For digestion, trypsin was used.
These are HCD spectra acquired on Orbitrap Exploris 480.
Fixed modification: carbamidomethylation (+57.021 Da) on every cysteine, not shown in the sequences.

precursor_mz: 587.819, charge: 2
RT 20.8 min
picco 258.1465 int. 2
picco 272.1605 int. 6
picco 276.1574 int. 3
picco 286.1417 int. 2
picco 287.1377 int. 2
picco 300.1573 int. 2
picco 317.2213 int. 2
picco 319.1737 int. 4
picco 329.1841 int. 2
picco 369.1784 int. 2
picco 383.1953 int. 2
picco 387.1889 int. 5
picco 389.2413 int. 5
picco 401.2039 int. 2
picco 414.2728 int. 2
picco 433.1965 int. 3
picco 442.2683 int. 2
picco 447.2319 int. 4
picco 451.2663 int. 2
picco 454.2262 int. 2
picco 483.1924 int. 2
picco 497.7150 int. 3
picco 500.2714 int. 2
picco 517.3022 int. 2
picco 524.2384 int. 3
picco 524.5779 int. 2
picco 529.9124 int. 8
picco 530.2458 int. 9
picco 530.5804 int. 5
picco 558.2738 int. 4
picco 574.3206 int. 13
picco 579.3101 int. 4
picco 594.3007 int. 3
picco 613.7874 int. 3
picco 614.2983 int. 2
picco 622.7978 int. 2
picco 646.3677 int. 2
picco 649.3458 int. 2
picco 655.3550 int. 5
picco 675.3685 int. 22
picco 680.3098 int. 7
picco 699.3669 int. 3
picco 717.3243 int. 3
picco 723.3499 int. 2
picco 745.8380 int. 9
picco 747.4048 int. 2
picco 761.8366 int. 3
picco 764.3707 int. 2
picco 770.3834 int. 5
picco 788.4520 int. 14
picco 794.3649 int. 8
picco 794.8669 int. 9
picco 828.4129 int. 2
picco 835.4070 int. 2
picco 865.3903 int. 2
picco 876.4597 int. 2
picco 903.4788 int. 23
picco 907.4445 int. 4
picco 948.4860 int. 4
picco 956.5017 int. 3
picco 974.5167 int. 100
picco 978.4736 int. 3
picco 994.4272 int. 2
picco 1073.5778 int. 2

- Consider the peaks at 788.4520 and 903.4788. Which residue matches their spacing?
  A gap of 115.0268 fits aspartate (D), residue mass 115.0269.

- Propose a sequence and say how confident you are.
  TVADLTGQLEK
Certainty: almost certain

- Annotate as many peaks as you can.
  - y2 +EK, 276.1574
- y3 +L, 389.2413
- y4 +Q, 517.3022
- y5 +G, 574.3206
- y6 +T, 675.3685
- y7 +L, 788.4520
- y8 +D, 903.4788
- y9 +A, 974.5167
- y10 +V, 1073.5778
- b3 +TVA, 272.1605
- b4 +D, 387.1889
- b5 +L, 500.2714
- y2-H2O, 258.1465
- y6-H2O++, 329.1841
- y9-H2O, 956.5017
- b4-H2O, 369.1784
- p-NH3++, 579.3101
- internal-VAD, 286.1417
- internal-TGQ, 287.1377
- internal-ADL, 300.1573
- internal-ADLT, 401.2039